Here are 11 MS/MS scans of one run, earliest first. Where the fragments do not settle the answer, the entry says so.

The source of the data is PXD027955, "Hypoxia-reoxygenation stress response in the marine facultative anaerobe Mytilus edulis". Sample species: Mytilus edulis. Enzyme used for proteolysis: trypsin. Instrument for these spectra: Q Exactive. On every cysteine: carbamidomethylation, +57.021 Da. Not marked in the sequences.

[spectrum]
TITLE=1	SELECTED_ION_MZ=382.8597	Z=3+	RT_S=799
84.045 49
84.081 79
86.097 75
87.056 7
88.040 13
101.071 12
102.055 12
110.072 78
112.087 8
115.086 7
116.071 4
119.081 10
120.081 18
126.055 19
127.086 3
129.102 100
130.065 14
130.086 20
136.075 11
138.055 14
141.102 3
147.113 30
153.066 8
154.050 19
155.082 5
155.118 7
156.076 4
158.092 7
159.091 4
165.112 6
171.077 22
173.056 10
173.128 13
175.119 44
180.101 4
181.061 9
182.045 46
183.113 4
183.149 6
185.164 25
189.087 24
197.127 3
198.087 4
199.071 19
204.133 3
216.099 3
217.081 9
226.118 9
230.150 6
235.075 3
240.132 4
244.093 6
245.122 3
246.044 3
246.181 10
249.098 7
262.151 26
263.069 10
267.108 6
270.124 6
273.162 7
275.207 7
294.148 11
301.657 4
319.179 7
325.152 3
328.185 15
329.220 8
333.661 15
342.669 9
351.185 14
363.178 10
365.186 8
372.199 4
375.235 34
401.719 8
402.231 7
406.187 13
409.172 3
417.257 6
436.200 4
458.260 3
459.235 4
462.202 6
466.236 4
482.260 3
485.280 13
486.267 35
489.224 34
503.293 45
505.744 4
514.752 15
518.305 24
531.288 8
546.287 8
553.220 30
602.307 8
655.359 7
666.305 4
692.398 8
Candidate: TQDFHTNKR
Posterior probability: 0.80
Ion assignments:
84.045: imm Q-NH3
84.081: imm K-NH3
87.056: imm N
88.040: imm D
101.071: imm Q
110.072: imm H
112.087: imm R-NH3
120.081: imm F
158.092: y1-NH3
175.119: y1
319.179: y5-H2O²⁺
328.185: y5²⁺
401.719: y6²⁺
417.257: y3
459.235: y7²⁺
514.752: y8-NH3²⁺
518.305: y4
655.359: y5

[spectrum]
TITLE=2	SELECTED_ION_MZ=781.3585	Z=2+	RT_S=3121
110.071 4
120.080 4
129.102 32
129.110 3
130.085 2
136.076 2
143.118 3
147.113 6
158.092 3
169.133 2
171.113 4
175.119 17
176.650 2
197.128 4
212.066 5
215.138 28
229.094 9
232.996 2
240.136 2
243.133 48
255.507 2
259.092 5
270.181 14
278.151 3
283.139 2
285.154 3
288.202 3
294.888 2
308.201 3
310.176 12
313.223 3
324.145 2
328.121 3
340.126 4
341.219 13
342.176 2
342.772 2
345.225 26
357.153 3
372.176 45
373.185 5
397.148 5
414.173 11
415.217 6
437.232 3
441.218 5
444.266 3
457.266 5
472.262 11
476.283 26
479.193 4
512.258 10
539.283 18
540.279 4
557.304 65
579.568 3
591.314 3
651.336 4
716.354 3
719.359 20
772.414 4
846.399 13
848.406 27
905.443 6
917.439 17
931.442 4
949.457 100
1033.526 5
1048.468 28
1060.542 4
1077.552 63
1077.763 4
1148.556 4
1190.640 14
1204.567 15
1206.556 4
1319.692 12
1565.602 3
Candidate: NNQGVMASSDPDGLR as its M+1 isotope
Posterior probability: 0.99
Backbone bonds with an ion: 10 of 14 | Source protein: GLRA2 (MEDL_47683, A0A8S3TV94) | Residues whose order the peaks leave open: S8-D10, P11-D12
Ion assignments:
158.092: y1-NH3
175.119: y1
212.066: b2-NH3
229.094: b2
285.154: int. QGV
288.202: y2
340.126: b3-NH3
345.225: y3
357.153: b3
397.148: b4-NH3
414.173: b4
539.283: y5-H2O
540.279: y5-NH3
557.304: y5
846.399: y8
917.439: y9
1048.468: y10
1204.567: y12

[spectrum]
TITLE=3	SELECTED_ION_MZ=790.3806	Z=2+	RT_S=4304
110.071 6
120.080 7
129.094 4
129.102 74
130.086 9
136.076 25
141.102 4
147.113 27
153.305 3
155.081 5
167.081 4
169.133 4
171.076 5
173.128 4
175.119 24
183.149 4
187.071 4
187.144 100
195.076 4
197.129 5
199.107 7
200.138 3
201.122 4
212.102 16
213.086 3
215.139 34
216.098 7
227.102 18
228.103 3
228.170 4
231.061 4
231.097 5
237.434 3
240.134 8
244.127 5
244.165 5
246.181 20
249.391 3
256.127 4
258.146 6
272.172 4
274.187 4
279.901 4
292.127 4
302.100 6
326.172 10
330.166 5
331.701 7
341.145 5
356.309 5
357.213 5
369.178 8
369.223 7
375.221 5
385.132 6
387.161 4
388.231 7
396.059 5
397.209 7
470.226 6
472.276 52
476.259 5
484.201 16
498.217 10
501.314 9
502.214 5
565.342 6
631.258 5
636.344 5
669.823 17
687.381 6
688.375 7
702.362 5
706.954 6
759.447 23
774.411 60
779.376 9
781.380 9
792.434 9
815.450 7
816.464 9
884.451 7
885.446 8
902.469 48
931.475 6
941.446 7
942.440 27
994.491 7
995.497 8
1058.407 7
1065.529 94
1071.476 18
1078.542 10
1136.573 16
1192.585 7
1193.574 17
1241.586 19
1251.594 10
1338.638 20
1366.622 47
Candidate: EEKDFDLTEPEVK as its M+1 isotope
Posterior probability: 0.85
Backbone bonds with an ion: 7 of 12 | Source protein: Microtubule-associated protein futsch,Electromotor neuron-associated protein 2 (MEDL_48354, A0A8S3TQ29) | Residues whose order the peaks leave open: E1-D4, F5-D6, T8-E9
Ion assignments:
120.080: imm F
129.102: y1-H2O
130.086: y1-NH3
147.113: y1
228.170: y2-H2O
231.097: a2
246.181: y2
357.213: y3-H2O
369.178: b3-H2O
375.221: y3
472.276: y4
484.201: b4-H2O
502.214: b4
702.362: y6
815.450: y7

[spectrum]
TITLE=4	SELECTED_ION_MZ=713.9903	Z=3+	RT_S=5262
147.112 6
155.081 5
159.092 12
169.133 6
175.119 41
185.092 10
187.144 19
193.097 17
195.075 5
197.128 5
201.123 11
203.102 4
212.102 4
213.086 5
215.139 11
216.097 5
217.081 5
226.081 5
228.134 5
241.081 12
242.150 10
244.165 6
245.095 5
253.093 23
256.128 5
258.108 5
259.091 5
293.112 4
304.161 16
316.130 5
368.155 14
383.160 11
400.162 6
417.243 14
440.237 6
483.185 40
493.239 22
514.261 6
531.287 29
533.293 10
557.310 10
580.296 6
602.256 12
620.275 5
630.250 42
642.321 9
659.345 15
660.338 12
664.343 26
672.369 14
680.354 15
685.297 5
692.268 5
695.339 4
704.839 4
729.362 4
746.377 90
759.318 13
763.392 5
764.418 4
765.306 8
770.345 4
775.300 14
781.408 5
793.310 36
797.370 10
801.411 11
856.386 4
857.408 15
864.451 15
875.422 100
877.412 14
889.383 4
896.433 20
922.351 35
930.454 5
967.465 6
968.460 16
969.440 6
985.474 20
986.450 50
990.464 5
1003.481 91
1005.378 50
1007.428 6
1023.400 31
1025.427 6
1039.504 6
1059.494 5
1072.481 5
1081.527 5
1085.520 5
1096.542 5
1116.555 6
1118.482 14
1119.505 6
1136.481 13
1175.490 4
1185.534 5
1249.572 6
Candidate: not identified

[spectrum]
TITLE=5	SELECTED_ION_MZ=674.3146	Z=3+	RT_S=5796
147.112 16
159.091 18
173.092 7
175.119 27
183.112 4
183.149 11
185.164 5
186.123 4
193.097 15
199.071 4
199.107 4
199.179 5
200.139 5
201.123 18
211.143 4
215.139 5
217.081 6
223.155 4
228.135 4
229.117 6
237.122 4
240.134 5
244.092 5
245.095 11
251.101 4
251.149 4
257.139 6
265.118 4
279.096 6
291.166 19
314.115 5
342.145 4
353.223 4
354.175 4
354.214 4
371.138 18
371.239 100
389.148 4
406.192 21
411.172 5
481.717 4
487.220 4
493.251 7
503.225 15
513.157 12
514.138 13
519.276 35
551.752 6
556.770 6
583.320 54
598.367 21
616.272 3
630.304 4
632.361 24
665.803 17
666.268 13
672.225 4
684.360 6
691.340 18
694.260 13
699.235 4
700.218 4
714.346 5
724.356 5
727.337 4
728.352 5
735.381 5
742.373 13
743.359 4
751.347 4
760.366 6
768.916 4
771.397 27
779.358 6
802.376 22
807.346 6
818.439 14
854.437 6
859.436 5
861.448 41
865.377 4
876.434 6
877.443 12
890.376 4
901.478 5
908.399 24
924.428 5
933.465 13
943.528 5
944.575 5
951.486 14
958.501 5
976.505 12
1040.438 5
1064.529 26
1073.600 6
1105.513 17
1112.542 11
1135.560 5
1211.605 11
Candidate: YDFMHITPPM[Oxidation]STPDPVR as its M+1 isotope
Posterior probability: 0.99
Backbone bonds with an ion: 11 of 16 | Residues whose order the peaks leave open: Y1-D2, F3-H5, P13-D14, P15-V16
Ion assignments:
175.119: y1
186.123: y3²⁺
251.101: a2
279.096: b2
342.145: int. PPM[Oxidation]
354.214: y3-NH3
371.239: y3
503.225: b8²⁺
551.752: b9²⁺
556.770: y10²⁺
583.320: y5
616.272: b10-H2O²⁺
666.268: a5
684.360: y6
694.260: b5
771.397: y7
807.346: b6
854.437: y8-CH4SO
890.376: b7-H2O
908.399: b7
951.486: y9-CH4SO
1112.542: y10

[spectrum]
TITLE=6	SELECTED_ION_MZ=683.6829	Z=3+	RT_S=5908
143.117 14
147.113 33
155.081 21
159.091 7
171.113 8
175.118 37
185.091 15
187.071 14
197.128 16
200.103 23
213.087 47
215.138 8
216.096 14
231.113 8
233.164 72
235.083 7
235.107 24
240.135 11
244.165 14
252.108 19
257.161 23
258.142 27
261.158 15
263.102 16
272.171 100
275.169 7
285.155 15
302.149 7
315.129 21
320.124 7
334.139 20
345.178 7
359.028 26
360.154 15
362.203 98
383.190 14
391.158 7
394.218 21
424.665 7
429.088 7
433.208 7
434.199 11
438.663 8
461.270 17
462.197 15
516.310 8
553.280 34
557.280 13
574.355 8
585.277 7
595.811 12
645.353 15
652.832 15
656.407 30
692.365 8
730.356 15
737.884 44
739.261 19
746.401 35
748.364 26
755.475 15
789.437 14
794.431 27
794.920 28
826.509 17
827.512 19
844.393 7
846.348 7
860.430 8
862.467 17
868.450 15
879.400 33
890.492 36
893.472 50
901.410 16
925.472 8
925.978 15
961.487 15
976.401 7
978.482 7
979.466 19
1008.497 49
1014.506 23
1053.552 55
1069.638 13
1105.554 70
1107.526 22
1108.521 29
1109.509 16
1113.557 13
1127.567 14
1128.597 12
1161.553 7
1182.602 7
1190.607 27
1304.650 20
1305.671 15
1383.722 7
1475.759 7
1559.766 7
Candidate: GAADFIGINHYTTNLVSQK
Posterior probability: 0.99
Backbone bonds with an ion: 14 of 18 | Source protein: beta-glucosidase (MEDL_24488, A0A8S3RP85) | Residues whose order the peaks leave open: G1-A3, G7-I8, T13-N14
Ion assignments:
147.113: y1
200.103: b3
257.161: y2-H2O
258.142: y2-NH3
275.169: y2
285.155: int. GIN
315.129: b4
334.139: int. ADF
345.178: y3-NH3
362.203: y3
433.208: int. DFIG
434.199: a5
461.270: y4
462.197: b5
574.355: y5
595.811: y10²⁺
652.832: y11²⁺
737.884: y13²⁺
789.437: y7
794.431: y14²⁺
890.492: y8
925.472: y16²⁺
925.978: y16²⁺ M+1
978.482: b10-H2O
979.466: b10-NH3
1053.552: y9
1190.607: y10
1304.650: y11

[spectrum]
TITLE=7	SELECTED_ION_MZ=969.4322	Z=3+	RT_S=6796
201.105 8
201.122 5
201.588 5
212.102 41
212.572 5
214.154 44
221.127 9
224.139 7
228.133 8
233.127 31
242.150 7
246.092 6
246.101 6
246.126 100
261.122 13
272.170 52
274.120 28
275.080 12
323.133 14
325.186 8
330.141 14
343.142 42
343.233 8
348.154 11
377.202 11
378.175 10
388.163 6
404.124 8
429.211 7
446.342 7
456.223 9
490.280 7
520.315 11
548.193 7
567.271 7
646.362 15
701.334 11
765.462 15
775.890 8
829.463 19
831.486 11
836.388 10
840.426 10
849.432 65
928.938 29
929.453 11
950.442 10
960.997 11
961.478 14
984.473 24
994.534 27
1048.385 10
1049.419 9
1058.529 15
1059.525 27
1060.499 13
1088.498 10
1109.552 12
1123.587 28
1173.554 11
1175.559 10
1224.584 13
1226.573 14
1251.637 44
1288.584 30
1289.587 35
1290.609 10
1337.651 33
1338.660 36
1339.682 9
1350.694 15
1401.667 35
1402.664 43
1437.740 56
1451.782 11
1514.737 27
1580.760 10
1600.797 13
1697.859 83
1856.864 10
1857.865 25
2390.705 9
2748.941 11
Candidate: CINCEGWQPNMILDDGGDATHLM[Oxidation]LK as its M+2 isotope
Posterior probability: 0.90
Backbone bonds with an ion: 11 of 24 | Source protein: Adenosylhomocysteinase (MEDL_33591, A0A8S3SIQ8) | Residues whose order the peaks leave open: C1-I2, E5-Q8, P9-M11, G16-D18, A19-H21, L22-K25
Ion assignments:
246.126: a2
274.120: b2
343.142: int. PNM
343.233: y3-CH4SO
388.163: b3
404.124: int. NCE
456.223: int. PNMI
520.315: y4
548.193: b4
701.334: y13²⁺
765.462: y7-CH4SO
829.463: y7
928.938: y17²⁺
984.473: y9-NH3
1048.385: b8
1058.529: y10
1059.525: y10 M+1
1109.552: y11-CH4SO
1173.554: y11
1224.584: y12-CH4SO
1288.584: y12
1289.587: y12 M+1
1401.667: y13
1402.664: y13 M+1
1514.737: y14
1856.864: y17
1857.865: y17 M+1

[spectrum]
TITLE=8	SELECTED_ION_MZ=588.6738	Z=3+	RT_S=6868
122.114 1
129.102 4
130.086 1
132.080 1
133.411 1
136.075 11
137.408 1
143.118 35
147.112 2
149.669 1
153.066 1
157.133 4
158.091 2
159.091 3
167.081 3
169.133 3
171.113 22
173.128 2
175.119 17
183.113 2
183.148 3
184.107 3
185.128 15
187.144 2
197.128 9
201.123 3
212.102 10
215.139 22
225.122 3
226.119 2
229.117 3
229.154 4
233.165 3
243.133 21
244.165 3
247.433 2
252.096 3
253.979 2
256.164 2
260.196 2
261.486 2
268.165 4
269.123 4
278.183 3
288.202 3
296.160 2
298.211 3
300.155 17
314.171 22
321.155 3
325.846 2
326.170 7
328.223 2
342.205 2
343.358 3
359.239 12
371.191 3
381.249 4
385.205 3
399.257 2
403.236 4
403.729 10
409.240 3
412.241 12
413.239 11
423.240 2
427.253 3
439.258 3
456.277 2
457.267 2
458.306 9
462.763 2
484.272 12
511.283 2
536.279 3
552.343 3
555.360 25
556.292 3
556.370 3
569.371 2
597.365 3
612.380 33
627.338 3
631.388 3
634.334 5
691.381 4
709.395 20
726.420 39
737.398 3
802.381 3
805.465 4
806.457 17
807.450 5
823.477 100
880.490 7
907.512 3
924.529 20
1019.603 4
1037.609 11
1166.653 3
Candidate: unknown

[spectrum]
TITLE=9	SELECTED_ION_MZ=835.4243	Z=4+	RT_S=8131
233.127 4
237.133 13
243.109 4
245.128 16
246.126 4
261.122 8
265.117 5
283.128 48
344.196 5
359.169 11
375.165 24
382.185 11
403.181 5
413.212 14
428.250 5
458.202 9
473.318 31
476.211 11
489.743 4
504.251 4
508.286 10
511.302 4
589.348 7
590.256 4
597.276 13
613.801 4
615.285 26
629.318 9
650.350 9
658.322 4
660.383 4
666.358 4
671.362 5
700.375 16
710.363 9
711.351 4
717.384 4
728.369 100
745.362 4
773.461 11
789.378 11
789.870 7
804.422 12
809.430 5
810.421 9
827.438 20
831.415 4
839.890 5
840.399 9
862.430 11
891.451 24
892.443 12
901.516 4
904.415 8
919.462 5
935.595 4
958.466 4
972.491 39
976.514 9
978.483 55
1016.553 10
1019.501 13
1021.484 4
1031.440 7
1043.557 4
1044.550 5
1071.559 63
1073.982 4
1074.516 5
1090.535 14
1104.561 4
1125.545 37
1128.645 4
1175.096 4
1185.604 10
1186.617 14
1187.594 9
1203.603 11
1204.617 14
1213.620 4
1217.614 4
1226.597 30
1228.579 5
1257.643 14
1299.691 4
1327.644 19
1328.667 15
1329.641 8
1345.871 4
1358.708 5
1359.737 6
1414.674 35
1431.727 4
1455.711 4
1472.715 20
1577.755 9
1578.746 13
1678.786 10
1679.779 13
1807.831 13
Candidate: no confident match

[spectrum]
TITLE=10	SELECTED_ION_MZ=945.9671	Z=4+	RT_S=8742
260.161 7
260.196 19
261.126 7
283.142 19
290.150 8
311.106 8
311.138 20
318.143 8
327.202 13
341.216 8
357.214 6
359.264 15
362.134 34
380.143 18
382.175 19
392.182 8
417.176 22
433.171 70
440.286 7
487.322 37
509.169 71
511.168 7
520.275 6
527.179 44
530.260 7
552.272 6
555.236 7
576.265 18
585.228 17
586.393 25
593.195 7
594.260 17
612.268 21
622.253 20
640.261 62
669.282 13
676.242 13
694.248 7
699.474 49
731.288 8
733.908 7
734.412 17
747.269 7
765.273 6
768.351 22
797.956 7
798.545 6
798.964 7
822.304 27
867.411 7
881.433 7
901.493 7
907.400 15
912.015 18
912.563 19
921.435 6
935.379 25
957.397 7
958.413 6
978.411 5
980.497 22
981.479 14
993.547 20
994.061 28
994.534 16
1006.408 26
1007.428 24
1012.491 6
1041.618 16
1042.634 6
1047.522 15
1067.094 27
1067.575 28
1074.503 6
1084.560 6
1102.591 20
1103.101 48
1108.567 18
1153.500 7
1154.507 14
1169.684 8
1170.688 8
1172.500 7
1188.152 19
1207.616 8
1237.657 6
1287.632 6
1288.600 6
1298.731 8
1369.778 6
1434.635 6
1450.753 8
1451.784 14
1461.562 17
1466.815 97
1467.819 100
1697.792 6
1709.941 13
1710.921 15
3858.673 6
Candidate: ESYM[Oxidation]IPGYDCTAGLAFYLDKPAEQENVLVQVLK as its M+3 isotope
Posterior probability: 0.99
Backbone bonds with an ion: 22 of 32 | Residues whose order the peaks leave open: E1-Y3, P6-Y8, D9-G13, E25-N26, L32-K33
Ion assignments:
260.196: y2
318.143: int. PGY
327.202: int. NVL
341.216: int. LVQ
357.214: int. LDK
359.264: y3
362.134: b3-H2O
380.143: b3
382.175: int. AFY
392.182: int. YLD
433.171: int. PGYD
440.286: int. VLVQ
487.322: y4
509.169: b4-H2O
520.275: int. YLDK
527.179: b4
555.236: int. PAEQE
576.265: b5-CH4SO
586.393: y5
612.268: a5
622.253: b5-H2O
640.261: b5
669.282: int. PAEQEN
694.248: int. PGYDCT
699.474: y6
733.908: y13²⁺
734.412: y13²⁺ M+1
797.956: y14²⁺
798.545: y7
912.015: y16²⁺
957.397: b8
993.547: y17²⁺
1041.618: y9
1067.094: y18²⁺
1084.560: y29³⁺
1102.591: y19²⁺
1103.101: y19²⁺ M+1
1169.684: y10
1170.688: y10 M+1
1298.731: y11
1369.778: y12
1461.562: b13
1466.815: y13
1467.819: y13 M+1
1709.941: y15

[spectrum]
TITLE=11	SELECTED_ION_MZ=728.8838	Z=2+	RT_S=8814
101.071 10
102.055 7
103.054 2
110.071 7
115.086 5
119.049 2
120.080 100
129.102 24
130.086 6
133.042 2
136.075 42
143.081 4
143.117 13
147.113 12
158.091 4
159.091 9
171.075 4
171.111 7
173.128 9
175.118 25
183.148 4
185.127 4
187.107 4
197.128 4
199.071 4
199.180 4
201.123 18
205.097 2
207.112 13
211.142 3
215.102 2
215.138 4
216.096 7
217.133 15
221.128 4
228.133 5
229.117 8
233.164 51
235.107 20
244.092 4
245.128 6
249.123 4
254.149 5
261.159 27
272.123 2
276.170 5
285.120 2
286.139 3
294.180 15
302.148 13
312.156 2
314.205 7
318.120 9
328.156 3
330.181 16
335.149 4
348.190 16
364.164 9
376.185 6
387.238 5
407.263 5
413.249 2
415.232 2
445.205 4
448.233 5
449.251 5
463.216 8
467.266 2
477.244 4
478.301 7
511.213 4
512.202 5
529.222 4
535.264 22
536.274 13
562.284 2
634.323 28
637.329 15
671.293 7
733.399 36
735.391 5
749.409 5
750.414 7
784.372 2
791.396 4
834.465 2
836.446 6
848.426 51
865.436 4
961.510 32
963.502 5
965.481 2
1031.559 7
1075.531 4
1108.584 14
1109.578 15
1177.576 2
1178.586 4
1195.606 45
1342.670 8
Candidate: IFSFLDVVSLCR as its M+1 isotope
Posterior probability: 0.90
Backbone bonds with an ion: 10 of 11 | Source protein: FBXL2_20 (MEDL_15824, A0A8S3R368) | Residues whose order the peaks leave open: none
Ion assignments:
120.080: imm F
133.042: imm C(cam)
158.091: y1-NH3
173.128: int. SL-CO
175.118: y1
187.107: int. VS
201.123: int. SL
207.112: int. FS-CO
215.102: int. DV
229.117: int. LD
233.164: a2
235.107: int. FS
261.159: b2
318.120: y2-NH3
330.181: b3-H2O
335.149: y2
348.190: b3
376.185: int. FLD
448.233: y3
463.216: int. SFLD
477.244: b4-H2O
535.264: y4
733.399: y6
848.426: y7
961.510: y8
1108.584: y9
1109.578: y9 M+1
1178.586: y10-NH3
1195.606: y10
1342.670: y11